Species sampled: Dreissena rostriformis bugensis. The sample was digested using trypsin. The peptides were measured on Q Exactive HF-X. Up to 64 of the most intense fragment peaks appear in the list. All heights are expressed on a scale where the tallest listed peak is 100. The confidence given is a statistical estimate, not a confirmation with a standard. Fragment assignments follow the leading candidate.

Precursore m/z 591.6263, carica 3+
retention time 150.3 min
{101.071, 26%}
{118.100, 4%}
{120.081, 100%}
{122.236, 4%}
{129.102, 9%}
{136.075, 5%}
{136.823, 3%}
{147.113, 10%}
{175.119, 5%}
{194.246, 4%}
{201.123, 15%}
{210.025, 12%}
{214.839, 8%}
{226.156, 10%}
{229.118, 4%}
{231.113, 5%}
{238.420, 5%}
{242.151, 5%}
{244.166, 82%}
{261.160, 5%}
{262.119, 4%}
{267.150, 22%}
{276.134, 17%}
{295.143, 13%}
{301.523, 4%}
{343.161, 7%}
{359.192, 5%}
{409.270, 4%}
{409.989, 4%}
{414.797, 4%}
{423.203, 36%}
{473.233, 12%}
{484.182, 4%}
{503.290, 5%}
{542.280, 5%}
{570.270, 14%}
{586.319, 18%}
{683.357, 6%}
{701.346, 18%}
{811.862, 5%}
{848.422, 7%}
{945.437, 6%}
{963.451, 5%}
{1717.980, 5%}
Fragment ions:
147.113,y1 +K
244.166,y2 +P
359.192,y3 +D
473.233,y4 +N
586.319,y5 +I
701.346,y6 +D
848.422,y7 +F
295.143,b2 +FF
423.203,b3 +Q
570.270,b4 +F
683.357,b5 +L
129.102,y1-H2O
226.156,y2-H2O
945.437,y8-NH3
267.150,a2
542.280,a4
201.123,internal DI-CO
229.118,internal DI
242.151,internal LQ
261.160,internal FL
262.119,internal NF
276.134,internal FQ
343.161,internal DIN
101.071,Imm-Q
120.081,Imm-F
Match: FFQFLQNFDINDPK [confident, 99%]
Monoisotopic mass: 1771.8570 Da
Bonds covered: 11 of 13
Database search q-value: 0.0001
Source protein: Rab GDP dissociation inhibitor (DPMN_121140, A0A9D4GSZ6)
Location: 143-156
Residues the ladder does not order: Q6-N7